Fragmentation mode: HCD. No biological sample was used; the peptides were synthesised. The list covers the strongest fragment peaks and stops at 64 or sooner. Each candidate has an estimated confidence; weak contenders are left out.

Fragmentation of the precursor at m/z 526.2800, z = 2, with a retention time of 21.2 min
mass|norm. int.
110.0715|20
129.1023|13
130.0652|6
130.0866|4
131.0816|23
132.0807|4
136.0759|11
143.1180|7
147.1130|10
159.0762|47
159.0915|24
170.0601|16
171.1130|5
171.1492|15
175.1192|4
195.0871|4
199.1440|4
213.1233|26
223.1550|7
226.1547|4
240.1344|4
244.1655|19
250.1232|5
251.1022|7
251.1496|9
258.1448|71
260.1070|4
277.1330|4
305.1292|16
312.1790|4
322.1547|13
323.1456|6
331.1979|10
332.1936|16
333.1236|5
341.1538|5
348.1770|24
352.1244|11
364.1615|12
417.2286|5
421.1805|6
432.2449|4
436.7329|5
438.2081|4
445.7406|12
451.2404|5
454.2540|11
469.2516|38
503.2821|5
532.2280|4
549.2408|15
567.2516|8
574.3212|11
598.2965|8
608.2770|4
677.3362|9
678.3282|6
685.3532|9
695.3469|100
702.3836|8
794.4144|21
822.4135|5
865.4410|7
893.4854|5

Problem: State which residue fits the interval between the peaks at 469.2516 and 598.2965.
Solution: Spacing 129.0449 -> glutamate (E), residue mass 129.0426.

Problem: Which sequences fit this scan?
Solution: SAVVPEHGQK
P(correct): 99%
Runners-up: none in contention

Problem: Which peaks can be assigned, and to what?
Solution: 147.1130: y1; 332.1936: y3; 469.2516: y4; 598.2965: y5; 695.3469: y6; 348.1770: y6²⁺; 794.4144: y7; 893.4854: y8; 159.0762: b2; 258.1448: b3; 129.1023: y1-H2O; 130.0866: y1-NH3; 451.2404: y4-H2O; 677.3362: y6-H2O; 240.1344: b3-H2O; 131.0816: a2; 143.1180: int. AV-CO; 171.1130: int. AV; 171.1492: int. VV-CO; 195.0871: int. HG; 199.1440: int. VV; 323.1456: int. HGQ; 364.1615: int. PEH; 421.1805: int. PEHG; 549.2408: int. PEHGQ; 110.0715: immonium H